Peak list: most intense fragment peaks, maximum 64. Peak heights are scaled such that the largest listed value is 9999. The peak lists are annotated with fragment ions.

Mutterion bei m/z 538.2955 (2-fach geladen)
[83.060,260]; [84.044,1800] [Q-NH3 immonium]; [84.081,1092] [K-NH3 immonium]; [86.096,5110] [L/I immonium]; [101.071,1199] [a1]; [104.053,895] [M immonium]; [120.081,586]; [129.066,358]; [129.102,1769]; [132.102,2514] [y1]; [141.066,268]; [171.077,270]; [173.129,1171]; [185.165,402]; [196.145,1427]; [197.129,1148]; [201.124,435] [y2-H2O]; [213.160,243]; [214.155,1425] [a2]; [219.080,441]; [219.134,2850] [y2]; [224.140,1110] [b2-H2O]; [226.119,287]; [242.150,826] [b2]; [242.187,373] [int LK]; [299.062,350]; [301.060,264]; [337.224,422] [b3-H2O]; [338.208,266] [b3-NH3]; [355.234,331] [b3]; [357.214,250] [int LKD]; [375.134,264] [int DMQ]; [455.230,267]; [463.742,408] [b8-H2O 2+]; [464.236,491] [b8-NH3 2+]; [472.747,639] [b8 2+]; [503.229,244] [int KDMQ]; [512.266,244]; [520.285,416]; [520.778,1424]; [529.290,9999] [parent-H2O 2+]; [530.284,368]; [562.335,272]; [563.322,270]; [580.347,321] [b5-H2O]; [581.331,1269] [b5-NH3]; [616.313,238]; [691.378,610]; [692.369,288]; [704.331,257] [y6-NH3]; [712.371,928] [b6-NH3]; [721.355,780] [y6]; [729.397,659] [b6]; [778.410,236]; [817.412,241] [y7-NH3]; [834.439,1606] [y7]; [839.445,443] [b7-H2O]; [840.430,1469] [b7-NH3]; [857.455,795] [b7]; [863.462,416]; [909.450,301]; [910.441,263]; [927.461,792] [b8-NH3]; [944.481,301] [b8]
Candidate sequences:
* QLLKDMQSI	99%
PTMs: none
Chemical formula: C46H82N12O15S
Theoretical neutral mass: 1074.5743 Da
Precursor error: +2.0 ppm
Matched intensity: 74%
Bond coverage: 5 of 8
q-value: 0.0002
Species: Homo sapiens
Observed mass: 1074.576 Da

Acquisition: Source species: Homo sapiens. The experiment did not involve protease digestion of the sample. MS2 spectra: HCD, acquired on Orbitrap Fusion.